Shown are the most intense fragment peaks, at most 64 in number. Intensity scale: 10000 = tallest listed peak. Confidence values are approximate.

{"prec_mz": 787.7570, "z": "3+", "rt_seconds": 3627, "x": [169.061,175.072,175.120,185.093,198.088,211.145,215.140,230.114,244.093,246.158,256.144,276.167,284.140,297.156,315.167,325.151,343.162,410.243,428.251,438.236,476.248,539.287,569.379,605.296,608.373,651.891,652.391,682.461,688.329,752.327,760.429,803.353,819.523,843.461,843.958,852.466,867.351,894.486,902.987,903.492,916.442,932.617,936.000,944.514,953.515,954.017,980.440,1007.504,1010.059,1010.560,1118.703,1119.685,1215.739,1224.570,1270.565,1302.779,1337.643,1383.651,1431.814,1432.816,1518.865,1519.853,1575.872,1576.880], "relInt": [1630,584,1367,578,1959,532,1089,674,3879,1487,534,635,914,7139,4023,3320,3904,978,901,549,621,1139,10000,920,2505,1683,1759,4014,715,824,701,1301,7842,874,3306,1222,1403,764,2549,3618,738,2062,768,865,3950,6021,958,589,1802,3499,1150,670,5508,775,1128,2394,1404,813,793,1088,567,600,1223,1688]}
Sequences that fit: {"EGGVITTQGSESPWLHLPLIAR": "99%"}
Calculated mass: 2360.2488 Da; Error: +0.1 ppm; Explained intensity: 77%; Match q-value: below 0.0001; Residues the ladder does not order: E1-G3, G9-S10, P13-W14, P18-I20
Fragment matches:
ion	m/z
b2-18	169.061
y1	175.120
internal SP	185.093
internal LP	211.145
internal IT	215.140
internal TQ	230.114
b3	244.093
y2	246.158
internal PW-28	256.144
internal PW	284.140
a4	315.167
b4-18	325.151
b4	343.162
b5-18	438.236
b6-18	539.287
y5	569.379
y10^2	608.373
y11^2	651.891
y11^2+i	652.391
y6	682.461
y7	819.523
y15-18^2	843.461
y15-17^2	843.958
y15^2	852.466
y16-17^2	894.486
y16^2	902.987
y16^2+i	903.492
y8	932.617
y17-18^2	944.514
y17^2	953.515
y17^2+i	954.017
y18^2	1010.059
y18^2+i	1010.560
y10	1215.739
y11	1302.779
y12	1431.814
y12+i	1432.816
y14	1575.872
y14+i	1576.880

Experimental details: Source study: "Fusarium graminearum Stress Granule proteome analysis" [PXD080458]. Source organism: Fusarium graminearum. Experimental condition: extract: stress granule-enriched fraction. The protease here was trypsin. Mass spectrometer used: Q Exactive.